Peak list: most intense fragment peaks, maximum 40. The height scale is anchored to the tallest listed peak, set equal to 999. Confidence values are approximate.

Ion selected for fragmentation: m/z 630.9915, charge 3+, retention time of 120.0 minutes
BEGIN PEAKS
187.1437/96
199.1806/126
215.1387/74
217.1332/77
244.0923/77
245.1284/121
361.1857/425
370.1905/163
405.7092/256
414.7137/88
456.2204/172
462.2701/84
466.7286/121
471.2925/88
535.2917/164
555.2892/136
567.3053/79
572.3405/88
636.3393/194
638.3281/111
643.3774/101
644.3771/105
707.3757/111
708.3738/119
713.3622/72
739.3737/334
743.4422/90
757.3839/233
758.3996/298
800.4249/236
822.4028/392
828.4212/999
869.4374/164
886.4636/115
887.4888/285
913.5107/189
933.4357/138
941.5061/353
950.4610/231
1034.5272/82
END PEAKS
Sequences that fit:
1) RPSDVTTAIQDATGM[Oxidation]ALK (prob. 0.99)
Chemical formula: C78H135N23O29S | Calculated mass: 1889.9517 Da | Mass error: +0.5 ppm | Protein match: Heterodisulfide reductase, subunit A (hdrA-1, Q8KE26) | Residues: 388-405 | Precursor neutral mass: 1889.953 Da | Residues whose order the peaks leave open: R1-D4, G14-K18
Explained peaks: 535.2917 y5, 636.3393 y6, 707.3757 y7, 822.4028 y8, 950.4610 y9, 456.2204 b4, 555.2892 b5, 757.3839 b7, 828.4212 b8, 414.7137 b8++, 941.5061 b9, 471.2925 y5-CH4SO, 572.3405 y6-CH4SO, 643.3774 y7-CH4SO, 758.3996 y8-CH4SO, 886.4636 y9-CH4SO, 933.4357 y9-NH3, 466.7286 y9-H2O++, 638.3281 b6-H2O, 739.3737 b7-H2O, 370.1905 b7-H2O++, 405.7092 b8-H2O++, 800.4249 a8, 913.5107 a9, 244.0923 internal QD

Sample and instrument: In terms of species, the sample is from Chlorobaculum tepidum TLS. Lysis in S-TRAP buffer, TCEP/IAA, S-TRAP digestion, C18 desalting; nanoLC (C18, 45 min gradient for globules, 180 min for cells) on Orbitrap Fusion Lumos, DDA, HCD. Conditions of this sample: material: whole cell lysate; time: 40 hours post incubation. The enzyme used for digestion was trypsin. Precursor fragmentation: HCD.